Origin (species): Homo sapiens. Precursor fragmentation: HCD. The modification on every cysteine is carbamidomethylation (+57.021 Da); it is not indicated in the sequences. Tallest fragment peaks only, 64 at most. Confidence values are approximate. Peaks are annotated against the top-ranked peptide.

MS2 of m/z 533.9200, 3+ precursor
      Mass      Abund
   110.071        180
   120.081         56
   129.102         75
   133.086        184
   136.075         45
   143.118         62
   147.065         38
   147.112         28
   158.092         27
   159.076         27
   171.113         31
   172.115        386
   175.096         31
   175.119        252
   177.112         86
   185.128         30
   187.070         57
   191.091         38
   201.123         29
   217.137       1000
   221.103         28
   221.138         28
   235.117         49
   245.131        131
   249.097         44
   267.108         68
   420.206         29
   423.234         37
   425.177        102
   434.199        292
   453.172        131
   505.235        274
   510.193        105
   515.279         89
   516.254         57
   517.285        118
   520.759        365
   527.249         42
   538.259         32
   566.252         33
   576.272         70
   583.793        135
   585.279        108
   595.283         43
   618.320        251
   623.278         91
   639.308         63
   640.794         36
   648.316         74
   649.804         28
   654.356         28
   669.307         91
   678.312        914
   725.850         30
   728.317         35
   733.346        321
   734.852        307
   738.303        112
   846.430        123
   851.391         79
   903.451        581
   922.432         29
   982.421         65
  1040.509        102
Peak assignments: 175.119 y1 +R, 434.199 y4 +GSD, 505.235 y5 +A, 618.320 y6 +L, 733.346 y7 +D, 846.430 y8 +I, 903.451 y9 +G, 1040.509 y10 +H, 520.759 y10(2+), 585.279 y11(2+) +E, 649.804 y12(2+) +E, 678.312 y13(2+) +G, 734.852 y14(2+) +I, 245.131 b2 +MI, 982.421 b9, 158.092 y1-NH3, 576.272 y11-H2O(2+), 640.794 y12-H2O(2+), 669.307 y13-H2O(2+), 725.850 y14-H2O(2+), 217.137 a2, 143.118 int IG-CO, 159.076 int GE-CO, 171.113 int IG, 185.128 int LA, 187.070 int GE, 249.097 int EH-H2O, 267.108 int EH, 453.172 int GEEH, 110.071 immonium H
Peptide matches:
  MIGEEHGIDLAGSDR - near certain
Mods: none
Formula: C65H106N20O25S
Theoretical neutral mass: 1598.7359 Da
Explained intensity: 71%
Bonds covered: 12 of 14
Neutral mass: 1598.738 Da
Residues the ladder does not order: G12-D14